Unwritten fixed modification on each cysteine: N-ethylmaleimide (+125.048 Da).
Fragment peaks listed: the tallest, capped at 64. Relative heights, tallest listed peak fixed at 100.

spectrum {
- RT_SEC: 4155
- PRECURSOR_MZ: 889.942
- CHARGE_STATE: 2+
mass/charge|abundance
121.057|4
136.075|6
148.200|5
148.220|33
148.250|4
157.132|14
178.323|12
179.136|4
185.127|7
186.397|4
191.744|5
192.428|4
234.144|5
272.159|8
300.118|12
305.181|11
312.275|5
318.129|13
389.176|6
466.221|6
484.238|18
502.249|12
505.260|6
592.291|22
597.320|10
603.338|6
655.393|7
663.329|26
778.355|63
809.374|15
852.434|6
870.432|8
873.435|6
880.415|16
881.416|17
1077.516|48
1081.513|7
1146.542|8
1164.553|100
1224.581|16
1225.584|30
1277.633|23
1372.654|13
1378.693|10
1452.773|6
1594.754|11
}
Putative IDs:
- AISETISWLDASAEASK, 99%
Modifications: none
Formula: C77H123N19O29
Calculated mass: 1777.8734 Da
Bond coverage: 12 of 16
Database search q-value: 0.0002
Order taken from the database: A1-I2, W8-L9, A13-E14, S16-K17
Fragment ions: a2 157.132 | b2 185.127 | y2 234.144 | b3 272.159 | int. SET-18 300.118 | y3 305.181 | int. SET 318.129 | b5-18 484.238 | b5 502.249 | y5 505.260 | y6 592.291 | b6-18 597.320 | y7 663.329 | y8 778.355 | b8-18 870.432 | y9-18 873.435 | y10 1077.516 | y11-18 1146.542 | y11 1164.553 | y12 1277.633 | y13 1378.693 | y15 1594.754

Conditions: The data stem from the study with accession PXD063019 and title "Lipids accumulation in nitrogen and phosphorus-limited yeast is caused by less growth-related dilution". Organisms in this study: Yarrowia lipolytica and Rhodotorula toruloides. Cryomilled cells lysed in SDS, reduced, NEM-alkylated, methanol-chloroform precipitated, UPS2 spiked, LysC/trypsin digested, medium-pH reverse-phase fractionated into 24 fractions; label-free DDA on nLC-1200 with Orbitrap Fusion Lumos, 90-min gradient. Conditions of this sample: strain: IFO0880; material: cells; method: label-free data-dependent acquisition, Orbitrap Fusion Lumos. Proteolysis was carried out with trypsin. Tandem mass spectra were obtained by HCD.